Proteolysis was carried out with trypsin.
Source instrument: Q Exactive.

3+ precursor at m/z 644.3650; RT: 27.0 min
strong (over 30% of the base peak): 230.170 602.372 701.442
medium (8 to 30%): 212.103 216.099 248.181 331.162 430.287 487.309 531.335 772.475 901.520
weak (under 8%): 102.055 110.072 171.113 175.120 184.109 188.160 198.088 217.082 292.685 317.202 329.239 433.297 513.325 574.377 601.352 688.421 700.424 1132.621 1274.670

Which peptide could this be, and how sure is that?
(+229.16)-SITAVAEVNEK(+229.16)PNT - secure

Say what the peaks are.
- y1-H2O+, 102.055
- internal AV, 171.113
- internal PN-CO, 184.109
- internal PN, 212.103
- y2-H2O+, 216.099
- y2-NH3+, 217.082
- whole tag, 230.170
- b1+, 317.202
- y3+, 331.162
- b2+, 430.287
- internal EK(+229.16), 487.309
- b3-H2O+, 513.325
- b3+, 531.335
- a4+, 574.377
- internal NEK(+229.16), 601.352
- b4+, 602.372
- y4+, 688.421
- internal VNEK(+229.16), 700.424
- b5+, 701.442
- b6+, 772.475
- b7+, 901.520

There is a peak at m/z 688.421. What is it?
You are looking at y4+ at m/z 688.421, which corresponds to the last 4 residues (KPNT), charge 1+.

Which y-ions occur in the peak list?
y3 and y4.